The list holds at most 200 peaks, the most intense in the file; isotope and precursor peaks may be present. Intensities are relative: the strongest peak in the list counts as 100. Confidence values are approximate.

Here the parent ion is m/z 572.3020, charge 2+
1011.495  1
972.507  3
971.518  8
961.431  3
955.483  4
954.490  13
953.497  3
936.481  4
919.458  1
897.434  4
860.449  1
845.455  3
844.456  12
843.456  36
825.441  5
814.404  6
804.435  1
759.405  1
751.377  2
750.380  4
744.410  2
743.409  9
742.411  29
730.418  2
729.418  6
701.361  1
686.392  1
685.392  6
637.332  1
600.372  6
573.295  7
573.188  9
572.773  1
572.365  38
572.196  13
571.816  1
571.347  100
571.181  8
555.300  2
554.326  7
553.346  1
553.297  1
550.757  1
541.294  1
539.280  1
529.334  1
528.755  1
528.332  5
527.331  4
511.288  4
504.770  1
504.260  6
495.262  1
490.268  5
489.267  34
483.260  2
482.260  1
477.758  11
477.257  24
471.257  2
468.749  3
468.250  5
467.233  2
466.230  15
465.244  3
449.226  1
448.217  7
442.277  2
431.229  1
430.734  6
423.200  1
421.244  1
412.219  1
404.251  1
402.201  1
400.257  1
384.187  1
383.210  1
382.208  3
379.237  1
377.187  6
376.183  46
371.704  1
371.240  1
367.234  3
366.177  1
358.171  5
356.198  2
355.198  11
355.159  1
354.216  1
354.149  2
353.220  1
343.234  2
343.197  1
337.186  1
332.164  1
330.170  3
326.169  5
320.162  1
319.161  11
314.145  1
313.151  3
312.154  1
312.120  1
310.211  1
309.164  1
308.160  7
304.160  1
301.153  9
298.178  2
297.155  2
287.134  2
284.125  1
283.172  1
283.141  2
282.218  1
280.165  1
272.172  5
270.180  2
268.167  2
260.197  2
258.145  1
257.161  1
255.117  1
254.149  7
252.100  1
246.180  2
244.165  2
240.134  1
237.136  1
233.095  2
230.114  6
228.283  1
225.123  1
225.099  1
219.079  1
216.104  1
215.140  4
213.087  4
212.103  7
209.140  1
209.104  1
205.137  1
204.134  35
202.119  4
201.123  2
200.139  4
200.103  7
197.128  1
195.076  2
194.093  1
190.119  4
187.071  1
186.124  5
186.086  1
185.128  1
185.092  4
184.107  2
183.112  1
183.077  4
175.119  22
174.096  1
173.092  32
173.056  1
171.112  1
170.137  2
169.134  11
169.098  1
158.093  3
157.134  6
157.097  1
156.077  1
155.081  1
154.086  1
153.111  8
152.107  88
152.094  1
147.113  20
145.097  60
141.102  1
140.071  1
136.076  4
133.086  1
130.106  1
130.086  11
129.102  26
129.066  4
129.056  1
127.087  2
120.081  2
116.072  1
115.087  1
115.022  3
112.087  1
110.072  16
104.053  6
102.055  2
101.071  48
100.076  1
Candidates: {"TAQTGK[+68.0262]IGDGK": 0.99}
Mods: crotonylation on K6 | Calculated monoisotopic mass: 1142.5932 Da | Explained intensity: 49% | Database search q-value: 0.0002 | Order taken from the database: T1-A2
Identified fragments: {"147.11": "y1", "204.13": "y2", "319.16": "y3", "376.18": "y4", "489.27": "y5", "685.39": "y6", "343.20": "y6²⁺", "742.41": "y7", "371.70": "y7²⁺", "843.46": "y8", "971.52": "y9", "173.09": "b2", "301.15": "b3", "402.20": "b4", "825.44": "b8", "129.10": "y1-H2O", "130.09": "y1-NH3", "186.12": "y2-H2O", "358.17": "y4-H2O", "471.26": "y5-H2O", "953.50": "y9-H2O", "954.49": "y9-NH3", "477.26": "y9-H2O²⁺", "155.08": "b2-H2O", "283.14": "b3-H2O", "284.13": "b3-NH3", "384.19": "b4-H2O", "637.33": "b6-H2O", "145.10": "a2", "171.11": "IG internal", "173.06": "GD internal", "200.10": "AQ internal", "202.12": "QT-CO internal", "212.10": "QT-H2O internal", "230.11": "QT internal", "254.15": "GK[+68.0262] internal", "282.22": "K[+68.0262]I-CO internal", "287.13": "QTG internal", "310.21": "K[+68.0262]I internal", "337.19": "TGK[+68.0262]-H2O internal", "355.20": "TGK[+68.0262] internal", "367.23": "GK[+68.0262]I internal", "482.26": "K[+68.0262]IGD internal", "483.26": "QTGK[+68.0262] internal", "101.07": "immonium Q", "130.11": "y1-H2O isotope", "174.10": "b2 isotope", "205.14": "y2 isotope", "320.16": "y3 isotope", "356.20": "TGK[+68.0262] internal isotope", "377.19": "y4 isotope", "477.76": "y9-H2O²⁺ isotope", "490.27": "y5 isotope", "686.39": "y6 isotope", "743.41": "y7 isotope", "744.41": "y7 2nd isotope", "844.46": "y8 isotope", "845.46": "y8 2nd isotope"}

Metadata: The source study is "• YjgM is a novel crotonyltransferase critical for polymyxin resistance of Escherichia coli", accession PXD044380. The sample under study is from Escherichia coli. Whole-cell protein digested with trypsin; crotonyl-lysine peptides enriched with anti-crotonyl resin; nanoLC on a 15 cm C18 column with a 40 min gradient; NSI Q Exactive Plus MS/MS. Conditions of this sample: material: whole-cell protein; genotype: wild type; extract: crotonyl-lysine peptide enrichment. Proteolytic enzyme: trypsin. Fragmentation type: HCD.